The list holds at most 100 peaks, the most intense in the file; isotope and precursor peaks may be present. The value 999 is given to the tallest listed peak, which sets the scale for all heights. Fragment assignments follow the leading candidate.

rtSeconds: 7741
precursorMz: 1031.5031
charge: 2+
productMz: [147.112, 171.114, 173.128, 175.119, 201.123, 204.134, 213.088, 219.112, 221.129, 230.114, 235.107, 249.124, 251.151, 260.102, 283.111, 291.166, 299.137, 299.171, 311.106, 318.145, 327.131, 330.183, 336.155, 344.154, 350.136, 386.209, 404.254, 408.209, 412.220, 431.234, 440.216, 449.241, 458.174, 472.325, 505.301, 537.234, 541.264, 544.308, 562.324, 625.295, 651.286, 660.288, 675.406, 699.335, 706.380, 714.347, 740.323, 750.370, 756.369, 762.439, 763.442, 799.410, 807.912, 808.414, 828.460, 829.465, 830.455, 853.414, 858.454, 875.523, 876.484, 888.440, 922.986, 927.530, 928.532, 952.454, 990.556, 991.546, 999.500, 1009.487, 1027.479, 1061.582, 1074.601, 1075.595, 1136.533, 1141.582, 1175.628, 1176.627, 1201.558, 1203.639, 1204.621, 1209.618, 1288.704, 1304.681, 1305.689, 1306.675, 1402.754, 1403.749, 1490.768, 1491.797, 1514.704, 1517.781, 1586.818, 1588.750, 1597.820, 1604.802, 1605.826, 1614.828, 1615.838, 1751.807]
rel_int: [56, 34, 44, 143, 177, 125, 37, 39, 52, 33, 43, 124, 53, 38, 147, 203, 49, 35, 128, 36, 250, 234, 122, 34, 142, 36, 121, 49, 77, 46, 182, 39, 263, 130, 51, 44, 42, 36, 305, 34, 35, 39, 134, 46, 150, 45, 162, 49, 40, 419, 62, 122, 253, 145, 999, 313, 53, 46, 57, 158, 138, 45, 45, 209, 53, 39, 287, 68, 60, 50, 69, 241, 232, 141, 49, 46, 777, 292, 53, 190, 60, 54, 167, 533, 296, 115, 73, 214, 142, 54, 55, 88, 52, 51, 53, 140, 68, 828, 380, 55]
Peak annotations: 175.119 = y1; 472.325 = y4; 828.460 = y8; 927.530 = y9; 1074.601 = y10; 1203.639 = y11; 1304.681 = y12; 1403.749 = y13; 1490.768 = y14; 1604.802 = y15; 311.106 = b2; 458.174 = b3; 1586.818 = y15-H2O; 283.111 = a2; 999.500 = precursor-CH4SO++; 541.264 = internal-PGSDLA; 829.465 = y8 M+1; 928.532 = y9 M+1; 1075.595 = y10 M+1; 1305.689 = y12 M+1
Matches:
1) M[+15.9949]YFNSVTEFVPGSDLALR: very strong, 99%
Mods: oxidation on M1
Molecular formula: C93H140N22O29S
Monoisotopic mass: 2060.9877 Da
Backbone bonds with an ion: 11 of 17
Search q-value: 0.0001
Protein's organism: Bdellovibrio bacteriovorus
Precursor neutral mass: 2060.992 Da

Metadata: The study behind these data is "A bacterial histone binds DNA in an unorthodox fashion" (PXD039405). The sample: organism: Bdellovibrio bacteriovorus; material: cells; extract: whole cell extract; method: Q Exactive, HCD, 120 min gradient. Proteolytic enzyme: trypsin. Fragmented by HCD.